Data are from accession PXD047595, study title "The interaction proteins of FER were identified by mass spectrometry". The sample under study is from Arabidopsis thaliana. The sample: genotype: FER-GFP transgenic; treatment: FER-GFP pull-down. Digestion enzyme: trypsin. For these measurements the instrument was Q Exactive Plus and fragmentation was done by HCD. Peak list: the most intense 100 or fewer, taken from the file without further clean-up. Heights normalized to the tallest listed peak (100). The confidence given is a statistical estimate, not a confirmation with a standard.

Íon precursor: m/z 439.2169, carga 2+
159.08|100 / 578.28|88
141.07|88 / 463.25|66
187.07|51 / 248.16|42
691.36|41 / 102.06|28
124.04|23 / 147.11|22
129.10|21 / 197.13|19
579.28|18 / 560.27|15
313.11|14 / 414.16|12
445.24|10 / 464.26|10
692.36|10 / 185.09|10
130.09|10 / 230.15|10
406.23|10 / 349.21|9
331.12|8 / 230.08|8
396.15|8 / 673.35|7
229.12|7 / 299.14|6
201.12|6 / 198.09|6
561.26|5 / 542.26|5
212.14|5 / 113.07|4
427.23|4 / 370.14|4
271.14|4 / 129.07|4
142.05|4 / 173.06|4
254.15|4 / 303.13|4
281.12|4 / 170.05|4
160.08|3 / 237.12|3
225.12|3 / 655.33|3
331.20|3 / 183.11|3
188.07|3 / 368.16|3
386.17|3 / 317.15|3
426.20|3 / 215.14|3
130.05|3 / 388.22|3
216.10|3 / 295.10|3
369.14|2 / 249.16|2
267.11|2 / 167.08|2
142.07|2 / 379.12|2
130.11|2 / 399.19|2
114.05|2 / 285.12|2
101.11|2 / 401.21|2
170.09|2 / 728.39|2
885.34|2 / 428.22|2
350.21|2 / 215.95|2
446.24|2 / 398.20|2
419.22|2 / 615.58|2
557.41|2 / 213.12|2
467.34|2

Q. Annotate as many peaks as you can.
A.
147.11,y(1) +K
248.16,y(2) +T
349.21,y(3) +T
406.23,y(4) +G
463.25,y(5) +G
578.28,y(6) +D
691.36,y(7) +I
187.07,b(2) +GE
129.10,y(1)-H2O
130.09,y(1)-NH3
230.15,y(2)-H2O
331.20,y(3)-H2O
388.22,y(4)-H2O
445.24,y(5)-H2O
560.27,y(6)-H2O
673.35,y(7)-H2O
159.08,a(2)
173.06,internal-DG
198.09,internal-GGT-H2O
201.12,internal-ID-CO
216.10,internal-GGT
229.12,internal-ID
230.08,internal-DGG
317.15,internal-GGTT
331.12,internal-DGGT
101.11,imm(K)
102.06,imm(E)
130.11,y(1)-H2O M+1
160.08,a(2) M+1
188.07,b(2) M+1
249.16,y(2) M+1
350.21,y(3) M+1
464.26,y(5) M+1
579.28,y(6) M+1
692.36,y(7) M+1

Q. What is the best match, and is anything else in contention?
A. GEIDGGTTK
Estimated confidence: 0.99